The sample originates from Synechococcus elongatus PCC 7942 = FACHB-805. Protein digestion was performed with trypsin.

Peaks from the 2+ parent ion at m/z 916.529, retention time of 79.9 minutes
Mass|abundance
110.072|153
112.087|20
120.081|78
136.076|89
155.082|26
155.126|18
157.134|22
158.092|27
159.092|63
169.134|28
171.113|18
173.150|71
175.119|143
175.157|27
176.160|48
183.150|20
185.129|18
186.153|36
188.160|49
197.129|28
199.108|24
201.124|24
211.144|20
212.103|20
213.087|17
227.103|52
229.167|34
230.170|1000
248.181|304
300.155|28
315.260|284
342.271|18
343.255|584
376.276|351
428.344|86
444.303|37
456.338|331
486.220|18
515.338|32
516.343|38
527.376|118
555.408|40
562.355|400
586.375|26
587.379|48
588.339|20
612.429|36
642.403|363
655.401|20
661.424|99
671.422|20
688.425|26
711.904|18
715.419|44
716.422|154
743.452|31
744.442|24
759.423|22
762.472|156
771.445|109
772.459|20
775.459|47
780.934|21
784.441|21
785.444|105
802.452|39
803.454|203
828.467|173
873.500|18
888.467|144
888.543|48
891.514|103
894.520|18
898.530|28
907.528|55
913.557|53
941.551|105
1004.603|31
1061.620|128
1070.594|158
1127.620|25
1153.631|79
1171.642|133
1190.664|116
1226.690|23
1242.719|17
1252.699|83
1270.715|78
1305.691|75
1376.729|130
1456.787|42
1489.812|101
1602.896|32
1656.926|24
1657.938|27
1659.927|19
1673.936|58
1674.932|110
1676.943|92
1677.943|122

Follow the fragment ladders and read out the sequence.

Precursor at m/z 916.529 and 2+, hence neutral mass 1831.043 Da.

y ladder from the C-terminus, baseline water + proton = 19.018:
y1 376.276: +357.258 = K(+229.16)
y2 562.355: +186.079 = W
y3 661.424: +99.069 = V
y4 762.472: +101.048 = T
y5 891.514: +129.042 = E
y6 1004.603: +113.089 = L/I
y7 1061.620: +57.017 = G
y8 1190.664: +129.044 = E
y9 1305.691: +115.027 = D
y10 1376.729: +71.038 = A
y11 1489.812: +113.083 = L/I
Gap between the last y ion and the whole peptide (MH+): 342.24 = L/I with the terminal +229.16

The b ladder begins at 1.007 (a proton) and is read from the N-terminus:
b1 343.255: +342.248 = L/I with the terminal +229.16
b2 456.338: +113.083 = L/I
b3 527.376: +71.038 = A
b4 642.403: +115.027 = D
b5 771.445: +129.042 = E
b6 828.467: +57.022 = G
b7 941.551: +113.084 = L/I
b8 1070.594: +129.043 = E
b9 1171.642: +101.048 = T
b10 1270.715: +99.073 = V
b11 1456.787: +186.072 = W
The gap from the last b ion to the whole peptide (MH+, less water) is 357.25, which corresponds to K(+229.16)

The matching sequence is (tmt)-LIADEGIETVWK(tmt), which has a calculated mass of 1831.050 Da. The mass differences alone cannot distinguish L from I.

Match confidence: 0.99
Peak identities:
376.276  y1
562.355  y2
661.424  y3
762.472  y4
891.514  y5
1004.603  y6
1061.620  y7
1190.664  y8
1305.691  y9
1376.729  y10
1489.812  y11
343.255  b1
456.338  b2
527.376  b3
642.403  b4
771.445  b5
828.467  b6
941.551  b7
1070.594  b8
1171.642  b9
1270.715  b10
1456.787  b11
873.500  y5-H2O
1153.631  b9-H2O
1252.699  b10-H2O
315.260  a1
428.344  a2
743.452  a5
913.557  a7
1242.719  a10
907.528  parent-H2O^2+
157.134  internal IA-CO
171.113  internal GI
185.129  internal IA
201.124  internal TV
300.155  internal IAD
159.092  imm(W)
230.170  cleaved tag